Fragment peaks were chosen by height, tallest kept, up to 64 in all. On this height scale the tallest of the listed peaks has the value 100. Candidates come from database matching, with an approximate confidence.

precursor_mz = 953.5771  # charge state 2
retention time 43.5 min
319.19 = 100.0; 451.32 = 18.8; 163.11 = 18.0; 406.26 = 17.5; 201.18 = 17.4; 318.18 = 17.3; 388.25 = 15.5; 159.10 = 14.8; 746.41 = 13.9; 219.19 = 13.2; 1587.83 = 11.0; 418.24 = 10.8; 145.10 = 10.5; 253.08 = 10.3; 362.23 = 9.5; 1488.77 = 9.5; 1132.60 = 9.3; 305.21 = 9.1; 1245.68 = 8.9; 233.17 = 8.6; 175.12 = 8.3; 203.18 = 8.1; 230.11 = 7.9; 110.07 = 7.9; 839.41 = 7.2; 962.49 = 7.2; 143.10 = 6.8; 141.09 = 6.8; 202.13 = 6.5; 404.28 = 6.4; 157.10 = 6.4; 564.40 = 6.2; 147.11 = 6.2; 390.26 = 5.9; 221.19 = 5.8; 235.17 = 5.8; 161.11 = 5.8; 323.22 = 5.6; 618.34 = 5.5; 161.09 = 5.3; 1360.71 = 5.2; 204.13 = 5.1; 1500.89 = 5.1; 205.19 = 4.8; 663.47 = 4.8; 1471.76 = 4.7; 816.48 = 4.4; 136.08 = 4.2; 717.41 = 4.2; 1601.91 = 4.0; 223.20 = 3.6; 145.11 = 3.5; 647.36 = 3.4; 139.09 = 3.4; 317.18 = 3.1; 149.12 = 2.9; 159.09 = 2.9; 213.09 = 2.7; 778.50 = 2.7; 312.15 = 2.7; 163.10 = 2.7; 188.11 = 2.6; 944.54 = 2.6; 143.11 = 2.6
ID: [+304.2054]-TPDVVVNVDVIK[+304.2054] [good]
PTMs: an iTRAQ 8-plex tag on the N-terminus and an iTRAQ 8-plex tag on K12 | Monoisotopic mass: 1905.1396 Da | Share of listed intensity explained: 12% | Cleavages seen: 8 of 11 | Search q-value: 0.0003 | Protein: Putative THUMP domain-containing protein 1-like isoform X1 (C7M84_010408, A0A423T4I7) | Position in protein: 174-185 | Taxon: Penaeus vannamei | Precursor neutral mass: 1905.140 Da
What each peak is:
- y1, 451.32
- b1, 406.26
- y2, 564.40
- b3, 618.34
- y11, 1500.89
- y3, 663.47
- b5, 816.48
- b4, 717.41
- y4, 778.50

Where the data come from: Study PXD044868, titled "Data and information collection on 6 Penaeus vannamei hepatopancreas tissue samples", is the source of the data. The biological material was derived from Penaeus vannamei. Conditions of this sample: material: hepatopancreas; treatment: white spot syndrome virus infection; time: 12 h post infection. Enzymatic digestion was performed using trypsin. Tandem mass spectra were obtained on Q Exactive HF.